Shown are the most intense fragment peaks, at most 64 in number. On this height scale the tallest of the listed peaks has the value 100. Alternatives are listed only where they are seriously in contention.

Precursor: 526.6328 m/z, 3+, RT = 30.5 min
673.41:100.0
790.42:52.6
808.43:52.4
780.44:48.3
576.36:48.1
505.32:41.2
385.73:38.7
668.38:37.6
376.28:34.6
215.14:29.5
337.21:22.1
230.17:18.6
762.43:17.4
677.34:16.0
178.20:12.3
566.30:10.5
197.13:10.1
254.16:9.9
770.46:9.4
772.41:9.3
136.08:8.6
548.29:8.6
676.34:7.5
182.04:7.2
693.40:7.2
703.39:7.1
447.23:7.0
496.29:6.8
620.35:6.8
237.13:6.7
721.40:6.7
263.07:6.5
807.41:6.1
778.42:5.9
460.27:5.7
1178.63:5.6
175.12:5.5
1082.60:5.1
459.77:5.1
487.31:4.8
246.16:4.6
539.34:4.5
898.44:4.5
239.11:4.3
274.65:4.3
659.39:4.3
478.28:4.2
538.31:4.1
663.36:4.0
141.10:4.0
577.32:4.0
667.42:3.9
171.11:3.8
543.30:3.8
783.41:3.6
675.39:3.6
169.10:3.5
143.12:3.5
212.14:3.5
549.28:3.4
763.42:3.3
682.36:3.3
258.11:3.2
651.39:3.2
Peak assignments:
| m/z | ion |
|---|---|
| 141.10 | internal-PA-CO |
| 169.10 | internal-PA |
| 215.14 | a2 |
| 230.17 | tag ion |
| 254.16 | internal-PR |
| 337.21 | y4²⁺ |
| 376.28 | y1 |
| 385.73 | y5²⁺ |
| 478.28 | b4-H2O |
| 487.31 | y2-H2O |
| 496.29 | b4 |
| 505.32 | y2 |
| 566.30 | internal-PRPGAS |
| 576.36 | y3 |
| 668.38 | y11²⁺ |
| 673.41 | y4 |
| 693.40 | a7 |
| 703.39 | b7-H2O |
| 721.40 | b7 |
| 770.46 | y5 |
| 780.44 | a8 |
| 790.42 | b8-H2O |
| 808.43 | b8 |
| 1082.60 | y9 |
Match: ELPRPGASPPAEK[+229.1629]
Confidence in the match: very high
Chemical formula: C67[13C]4H117N18[15N]O21
Mass error: -0.6 ppm
Bond coverage: 8 of 12
Residues whose order the peaks leave open: E1-L2, P3-R4, P5-A7

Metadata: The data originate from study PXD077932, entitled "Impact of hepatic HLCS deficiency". The sample was prepared from Mus musculus. The sample: run type: fraction series; material: liver; genotype: Hlcs floxed; time: 24 h fasted; tmt mix: eGFP-injected control and iCre-injected Hlcs liver knockout; fraction: 10. Digestion protease: trypsin. Tandem mass spectra were obtained on Orbitrap Fusion Lumos by means of HCD fragmentation.